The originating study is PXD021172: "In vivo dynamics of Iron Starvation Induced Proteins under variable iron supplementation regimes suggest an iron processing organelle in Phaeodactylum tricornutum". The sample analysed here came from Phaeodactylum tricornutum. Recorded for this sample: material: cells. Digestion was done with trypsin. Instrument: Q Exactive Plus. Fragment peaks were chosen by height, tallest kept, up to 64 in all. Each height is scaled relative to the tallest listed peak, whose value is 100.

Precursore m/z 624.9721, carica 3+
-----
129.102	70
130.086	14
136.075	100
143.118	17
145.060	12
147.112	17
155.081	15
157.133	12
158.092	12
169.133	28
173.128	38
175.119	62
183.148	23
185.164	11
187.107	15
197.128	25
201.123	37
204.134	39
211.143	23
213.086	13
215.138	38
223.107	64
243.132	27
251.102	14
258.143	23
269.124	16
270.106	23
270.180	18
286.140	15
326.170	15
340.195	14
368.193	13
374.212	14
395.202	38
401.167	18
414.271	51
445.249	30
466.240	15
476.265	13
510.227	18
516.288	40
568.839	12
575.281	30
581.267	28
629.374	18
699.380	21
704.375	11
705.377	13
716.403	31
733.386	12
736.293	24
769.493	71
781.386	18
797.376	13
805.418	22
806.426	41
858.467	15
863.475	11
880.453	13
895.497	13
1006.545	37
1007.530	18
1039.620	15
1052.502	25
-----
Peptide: (ac)-STGDYKVADISLADYGR
Confidence: 0.90
Modified residues: acetylation on the N-terminus
Molecular formula: C81H125N21O30
Monoisotopic mass: 1871.8901 Da
Precursor error: +2.3 ppm
Share of listed intensity explained: 19%
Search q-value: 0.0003
Protein's organism: Phaeodactylum tricornutum
Observed mass: 1871.894 Da
Annotation: immonium Y (136.08); y1-NH3 (158.09); y1 (175.12); b2-H2O (213.09); b3-H2O (270.11); y3 (395.20); y4 (510.23); y5 (581.27); y7 (781.39)